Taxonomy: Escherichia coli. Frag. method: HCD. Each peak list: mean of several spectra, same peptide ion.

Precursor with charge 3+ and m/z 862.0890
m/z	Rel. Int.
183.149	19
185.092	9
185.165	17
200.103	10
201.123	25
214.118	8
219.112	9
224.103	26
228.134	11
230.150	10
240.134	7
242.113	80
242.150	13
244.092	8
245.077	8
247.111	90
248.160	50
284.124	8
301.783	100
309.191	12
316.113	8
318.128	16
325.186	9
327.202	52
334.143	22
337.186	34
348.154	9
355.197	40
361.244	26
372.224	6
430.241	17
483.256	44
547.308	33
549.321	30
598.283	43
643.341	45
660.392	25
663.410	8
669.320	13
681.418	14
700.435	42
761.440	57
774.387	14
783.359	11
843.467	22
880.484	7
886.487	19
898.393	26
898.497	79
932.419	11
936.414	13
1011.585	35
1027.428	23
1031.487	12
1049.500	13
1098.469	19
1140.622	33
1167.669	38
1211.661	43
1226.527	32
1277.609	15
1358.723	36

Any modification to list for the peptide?
None to report.

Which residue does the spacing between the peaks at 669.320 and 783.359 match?
Measured gap 114.039 versus residue mass 114.043: a match to asparagine (N).

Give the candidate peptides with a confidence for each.
PGSIQDANDEAQFAELHTLGELTK
Conf.: very strong

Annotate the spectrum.
200.10,internal AQ
201.12,internal SI
214.12,a3+
219.11,internal FA
224.10,b3-H2O+
230.15,y2-H2O+
242.11,b3+
242.15,internal IQ
244.09,internal QD
245.08,internal DE
248.16,y2+
316.11,internal DEA
327.20,a4+
337.19,b4-H2O+
348.15,internal FAE
355.20,b4+
361.24,y3+
483.26,b5+
547.31,y5+
598.28,b6+
660.39,y6+
669.32,b7+
761.44,y7+
783.36,b8+
880.48,y8-H2O+
898.39,b9+
898.50,y8+
1011.59,y9+
1027.43,b10+
1098.47,b11+
1140.62,y10+
1211.66,y11+
1226.53,b12+
1358.72,y12+

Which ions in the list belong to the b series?
b3, b4, b5, b6, b7, b8, b9, b10, b11 and b12.

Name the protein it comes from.
Phosphomethylpyrimidine synthase (thiC, P30136), residues 398 to 421.

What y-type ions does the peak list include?
y2, y3, y5, y6, y7, y8, y9, y10, y11 and y12.

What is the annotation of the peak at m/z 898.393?
mz=898.393; ion=b9+; description=the first 9 residues (PGSIQDAND), charge 1+